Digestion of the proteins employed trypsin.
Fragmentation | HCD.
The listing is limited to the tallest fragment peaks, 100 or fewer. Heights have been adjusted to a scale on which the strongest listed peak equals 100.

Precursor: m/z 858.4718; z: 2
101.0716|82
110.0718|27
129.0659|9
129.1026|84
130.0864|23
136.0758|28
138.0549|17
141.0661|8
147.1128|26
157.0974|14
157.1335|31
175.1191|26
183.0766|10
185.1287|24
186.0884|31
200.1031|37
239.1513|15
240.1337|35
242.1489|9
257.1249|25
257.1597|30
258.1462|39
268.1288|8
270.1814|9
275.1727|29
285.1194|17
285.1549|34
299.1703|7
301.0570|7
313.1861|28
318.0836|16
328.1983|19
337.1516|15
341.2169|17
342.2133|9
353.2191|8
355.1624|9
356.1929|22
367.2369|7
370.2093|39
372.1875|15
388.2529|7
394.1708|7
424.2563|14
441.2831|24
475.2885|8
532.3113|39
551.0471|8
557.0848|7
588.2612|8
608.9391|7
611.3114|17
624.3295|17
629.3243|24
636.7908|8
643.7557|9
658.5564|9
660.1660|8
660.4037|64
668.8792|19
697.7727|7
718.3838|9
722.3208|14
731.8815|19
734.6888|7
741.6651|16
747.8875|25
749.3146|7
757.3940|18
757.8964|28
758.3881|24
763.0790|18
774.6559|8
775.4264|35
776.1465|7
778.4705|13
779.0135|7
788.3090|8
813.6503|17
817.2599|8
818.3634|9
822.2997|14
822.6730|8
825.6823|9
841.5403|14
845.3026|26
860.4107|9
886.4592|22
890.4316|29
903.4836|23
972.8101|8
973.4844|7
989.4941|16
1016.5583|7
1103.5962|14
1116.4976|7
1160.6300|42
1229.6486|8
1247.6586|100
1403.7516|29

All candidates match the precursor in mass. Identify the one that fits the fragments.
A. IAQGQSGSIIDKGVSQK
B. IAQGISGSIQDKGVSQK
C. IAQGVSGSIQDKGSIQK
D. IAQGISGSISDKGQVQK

IAQGVSGSIQDKGSIQK, candidate C.

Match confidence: 0.99
Ions assigned:
m/z 101.0716: Q immonium
m/z 129.1026: y1-H2O
m/z 130.0864: y1-NH3
m/z 147.1128: y1
m/z 157.1335: a2
m/z 185.1287: b2
m/z 257.1249: AQG internal
m/z 257.1597: y2-H2O
m/z 258.1462: y2-NH3
m/z 275.1727: y2
m/z 285.1549: QGV internal
m/z 313.1861: b3
m/z 342.2133: a4
m/z 356.1929: AQGV internal
m/z 370.2093: b4
m/z 372.1875: QDK internal
m/z 388.2529: y3
m/z 475.2885: y4
m/z 532.3113: y5
m/z 624.3295: y12^2+
m/z 660.4037: y6
m/z 757.3940: y15-H2O^2+
m/z 757.8964: y15-NH3^2+
m/z 775.4264: y7
m/z 886.4592: y8-NH3
m/z 903.4836: y8
m/z 1016.5583: y9
m/z 1103.5962: y10
m/z 1160.6300: y11
m/z 1229.6486: y12-H2O
m/z 1247.6586: y12
m/z 1403.7516: y14